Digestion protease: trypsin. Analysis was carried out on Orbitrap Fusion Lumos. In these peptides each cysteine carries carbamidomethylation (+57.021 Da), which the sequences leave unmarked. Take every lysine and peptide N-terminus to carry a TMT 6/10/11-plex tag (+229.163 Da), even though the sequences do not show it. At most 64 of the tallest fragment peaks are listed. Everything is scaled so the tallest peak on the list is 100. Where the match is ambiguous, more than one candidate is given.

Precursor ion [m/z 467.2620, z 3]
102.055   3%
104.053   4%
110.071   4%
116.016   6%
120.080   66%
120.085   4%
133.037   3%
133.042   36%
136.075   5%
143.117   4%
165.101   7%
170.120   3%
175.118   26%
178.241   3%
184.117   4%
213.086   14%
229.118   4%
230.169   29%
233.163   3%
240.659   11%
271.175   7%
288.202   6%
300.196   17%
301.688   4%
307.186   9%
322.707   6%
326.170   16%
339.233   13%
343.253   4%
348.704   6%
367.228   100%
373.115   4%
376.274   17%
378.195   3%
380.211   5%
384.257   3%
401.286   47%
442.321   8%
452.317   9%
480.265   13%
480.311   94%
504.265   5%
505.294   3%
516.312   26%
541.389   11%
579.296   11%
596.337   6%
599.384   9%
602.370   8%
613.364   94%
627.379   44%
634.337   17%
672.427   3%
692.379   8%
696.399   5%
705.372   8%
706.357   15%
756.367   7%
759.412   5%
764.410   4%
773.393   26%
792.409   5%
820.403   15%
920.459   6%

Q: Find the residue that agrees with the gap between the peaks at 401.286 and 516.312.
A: For a gap of 115.026, the match is aspartate (D), with residue mass 115.027.

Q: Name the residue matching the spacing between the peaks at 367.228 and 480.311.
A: They sit 113.083 apart, and that matches leucine or isoleucine (L/I) (residue mass 113.084).

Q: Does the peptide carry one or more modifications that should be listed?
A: No, there is none to report.

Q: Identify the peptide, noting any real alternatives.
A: HLFCPDLLR (prob. 99%)

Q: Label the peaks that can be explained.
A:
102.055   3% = none
104.053   4% = none
110.071   4% = imm(H)
116.016   6% = none
120.080   66% = imm(F)
120.085   4% = none
133.037   3% = none
133.042   36% = imm(C(cam))
136.075   5% = none
143.117   4% = none
165.101   7% = none
170.120   3% = none
175.118   26% = y1
178.241   3% = none
184.117   4% = b1^2
213.086   14% = int(PD)
229.118   4% = int(DL)
230.169   29% = intact tag
233.163   3% = none
240.659   11% = b2^2
271.175   7% = y2-17
288.202   6% = y2
300.196   17% = none
301.688   4% = none
307.186   9% = y5^2
322.707   6% = none
326.170   16% = int(PDL)
339.233   13% = a1
343.253   4% = none
348.704   6% = none
367.228   100% = b1
373.115   4% = int(CPD)
376.274   17% = none
378.195   3% = y6-18^2
380.211   5% = none
384.257   3% = y3-17
401.286   47% = y3
442.321   8% = none
452.317   9% = a2
480.265   13% = none
480.311   94% = b2
504.265   5% = none
505.294   3% = none
516.312   26% = y4
541.389   11% = none
579.296   11% = none
596.337   6% = y5-17
599.384   9% = a3
602.370   8% = none
613.364   94% = y5
627.379   44% = b3
634.337   17% = none
672.427   3% = none
692.379   8% = none
696.399   5% = none
705.372   8% = none
706.357   15% = none
756.367   7% = y6-17
759.412   5% = none
764.410   4% = none
773.393   26% = y6
792.409   5% = none
820.403   15% = none
920.459   6% = y7

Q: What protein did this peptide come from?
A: Peroxisomal 2,4-dienoyl-CoA reductase [(3E)-enoyl-CoA-producing] (DECR2, A0ABI7WMM6), residues 19 to 27.